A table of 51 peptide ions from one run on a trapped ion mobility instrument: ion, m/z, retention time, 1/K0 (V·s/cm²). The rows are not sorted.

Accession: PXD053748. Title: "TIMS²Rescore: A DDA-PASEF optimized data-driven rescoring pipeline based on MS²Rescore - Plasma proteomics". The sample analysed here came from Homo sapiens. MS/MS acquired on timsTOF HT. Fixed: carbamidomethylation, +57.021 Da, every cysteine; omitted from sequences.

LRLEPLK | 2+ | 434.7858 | 18.6 min | 0.852
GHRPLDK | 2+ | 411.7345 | 4.4 min | 0.738
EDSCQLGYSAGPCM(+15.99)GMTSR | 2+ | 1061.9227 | 19.0 min | 1.144
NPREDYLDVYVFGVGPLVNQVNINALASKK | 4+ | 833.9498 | 32.2 min | 1.052
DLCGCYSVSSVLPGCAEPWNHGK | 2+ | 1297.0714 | 28.2 min | 1.268
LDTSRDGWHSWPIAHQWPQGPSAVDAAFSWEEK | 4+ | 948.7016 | 31.3 min | 0.928
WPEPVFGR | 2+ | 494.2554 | 26.2 min | 0.785
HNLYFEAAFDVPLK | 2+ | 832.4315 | 30.7 min | 1.064
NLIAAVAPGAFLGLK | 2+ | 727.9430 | 32.5 min | 1.014
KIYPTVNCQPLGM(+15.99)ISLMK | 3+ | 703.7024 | 27.5 min | 0.868
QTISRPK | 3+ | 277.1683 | 7.9 min | 0.640
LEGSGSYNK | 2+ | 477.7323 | 8.7 min | 0.797
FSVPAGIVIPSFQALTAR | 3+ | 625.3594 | 33.0 min | 0.960
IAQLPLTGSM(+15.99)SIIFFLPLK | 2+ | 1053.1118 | 33.7 min | 1.245
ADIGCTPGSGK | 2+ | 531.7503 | 11.0 min | 0.835
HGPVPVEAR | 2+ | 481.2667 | 11.7 min | 0.814
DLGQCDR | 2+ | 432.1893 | 8.9 min | 0.756
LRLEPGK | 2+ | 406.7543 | 13.0 min | 0.762
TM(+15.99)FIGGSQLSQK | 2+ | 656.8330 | 19.2 min | 0.941
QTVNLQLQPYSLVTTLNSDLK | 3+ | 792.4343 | 32.4 min | 1.035
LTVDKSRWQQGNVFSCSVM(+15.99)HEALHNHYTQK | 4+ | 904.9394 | 20.6 min | 1.058
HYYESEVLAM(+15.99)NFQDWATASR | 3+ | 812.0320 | 29.5 min | 0.929
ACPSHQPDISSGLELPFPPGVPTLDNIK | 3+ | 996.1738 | 32.1 min | 1.038
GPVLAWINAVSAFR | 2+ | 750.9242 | 33.0 min | 1.005
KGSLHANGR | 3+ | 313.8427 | 1.8 min | 0.660
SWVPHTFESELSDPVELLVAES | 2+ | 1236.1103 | 33.2 min | 1.255
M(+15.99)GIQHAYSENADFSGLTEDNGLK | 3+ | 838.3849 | 23.3 min | 0.954
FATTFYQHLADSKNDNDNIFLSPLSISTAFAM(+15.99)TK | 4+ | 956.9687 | 32.3 min | 0.961
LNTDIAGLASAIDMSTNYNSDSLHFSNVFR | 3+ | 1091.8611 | 32.3 min | 1.103
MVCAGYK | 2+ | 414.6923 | 11.7 min | 0.745
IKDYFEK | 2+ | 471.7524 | 15.4 min | 0.821
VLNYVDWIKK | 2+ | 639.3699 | 25.8 min | 0.949
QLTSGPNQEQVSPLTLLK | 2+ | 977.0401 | 30.3 min | 1.163
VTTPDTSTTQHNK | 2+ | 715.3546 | 9.0 min | 0.977
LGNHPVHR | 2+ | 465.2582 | 6.8 min | 0.794
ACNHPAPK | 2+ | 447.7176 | 2.8 min | 0.748
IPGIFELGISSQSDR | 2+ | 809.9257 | 31.4 min | 1.052
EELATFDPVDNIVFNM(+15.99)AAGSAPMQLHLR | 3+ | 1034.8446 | 32.1 min | 1.109
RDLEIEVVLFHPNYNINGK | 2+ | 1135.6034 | 29.9 min | 1.218
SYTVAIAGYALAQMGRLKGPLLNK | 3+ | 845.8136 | 31.8 min | 1.076
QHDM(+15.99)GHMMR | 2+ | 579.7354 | 7.3 min | 0.870
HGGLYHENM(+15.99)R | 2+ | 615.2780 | 7.7 min | 0.909
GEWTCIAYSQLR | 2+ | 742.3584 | 26.1 min | 1.006
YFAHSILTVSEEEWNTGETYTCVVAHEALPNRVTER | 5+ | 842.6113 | 31.2 min | 1.038
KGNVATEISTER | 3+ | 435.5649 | 13.0 min | 0.730
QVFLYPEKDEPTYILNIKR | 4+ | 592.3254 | 27.7 min | 0.874
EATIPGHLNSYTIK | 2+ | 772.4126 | 21.0 min | 1.020
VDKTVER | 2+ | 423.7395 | 6.9 min | 0.769
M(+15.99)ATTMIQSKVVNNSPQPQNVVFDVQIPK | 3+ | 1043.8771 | 28.9 min | 1.064
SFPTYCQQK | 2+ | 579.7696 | 16.0 min | 0.860
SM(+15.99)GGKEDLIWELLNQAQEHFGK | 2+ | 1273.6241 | 32.3 min | 1.261